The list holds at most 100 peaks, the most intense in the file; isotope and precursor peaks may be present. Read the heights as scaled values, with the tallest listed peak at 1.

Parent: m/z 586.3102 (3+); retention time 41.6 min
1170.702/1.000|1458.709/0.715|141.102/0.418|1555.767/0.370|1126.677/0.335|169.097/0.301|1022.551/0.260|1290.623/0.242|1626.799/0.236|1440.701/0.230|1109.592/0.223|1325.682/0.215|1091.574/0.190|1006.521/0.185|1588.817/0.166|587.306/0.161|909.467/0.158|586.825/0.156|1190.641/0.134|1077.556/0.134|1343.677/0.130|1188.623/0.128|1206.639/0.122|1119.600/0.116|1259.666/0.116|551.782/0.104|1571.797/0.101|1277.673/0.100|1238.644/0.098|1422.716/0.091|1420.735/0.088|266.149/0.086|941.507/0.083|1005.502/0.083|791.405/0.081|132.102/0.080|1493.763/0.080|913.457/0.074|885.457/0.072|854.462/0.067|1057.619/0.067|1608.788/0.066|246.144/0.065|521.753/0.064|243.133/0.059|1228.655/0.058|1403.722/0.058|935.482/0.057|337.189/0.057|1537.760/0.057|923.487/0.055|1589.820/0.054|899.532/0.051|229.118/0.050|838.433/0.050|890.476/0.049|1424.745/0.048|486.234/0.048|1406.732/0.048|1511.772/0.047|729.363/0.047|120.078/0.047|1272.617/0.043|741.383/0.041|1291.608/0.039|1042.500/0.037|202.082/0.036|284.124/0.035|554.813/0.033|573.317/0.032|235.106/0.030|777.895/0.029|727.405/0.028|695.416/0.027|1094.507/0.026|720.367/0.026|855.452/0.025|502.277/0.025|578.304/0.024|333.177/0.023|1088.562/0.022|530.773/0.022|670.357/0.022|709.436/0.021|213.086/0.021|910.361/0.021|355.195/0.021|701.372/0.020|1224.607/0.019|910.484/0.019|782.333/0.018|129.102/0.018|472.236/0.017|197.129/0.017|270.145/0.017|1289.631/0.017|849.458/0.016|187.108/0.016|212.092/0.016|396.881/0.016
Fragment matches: Imm-F = 120.078, y1 = 132.102, a2 = 141.102, b2 = 169.097, y2-NH3 = 229.118, y2 = 246.144, b3 = 266.149, y3 = 333.177, b4 = 337.189, PAPVH internal = 502.277, b11-NH3²⁺ = 530.773, PAPVHA internal = 573.317, b10 = 1006.521, b11 = 1077.556, b12 = 1190.641, y11 = 1224.607, b13-H2O = 1259.666, b13 = 1277.673, b14-H2O = 1406.732, y13 = 1420.735, b14 = 1424.745, b15-H2O = 1493.763, b15 = 1511.772, y15-NH3 = 1571.797, y15 = 1588.817, y15 isotope = 1589.820, b16-NH3 = 1608.788
Proposed sequence: APPAPVHAQHALSFSNL 0.99
Elemental formula: C80H121N23O22
Monoisotopic mass: 1755.9057 Da
Precursor error: +1.8 ppm
Organism: Homo sapiens
Precursor neutral mass: 1755.909 Da

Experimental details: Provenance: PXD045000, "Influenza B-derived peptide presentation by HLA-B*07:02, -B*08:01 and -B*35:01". Sample organism: Homo sapiens. Conditions of this sample: strain: C1R.B*07:02; material: B-lymphoblastoid cells; genotype: transfected with HLA-B*07:02; treatment: uninfected; extract: HLA class I peptides immunopurified with W6/32 antibody; fraction: pool 1. These peptides were analyzed without prior protease digestion. Acquisition was done on Q Exactive.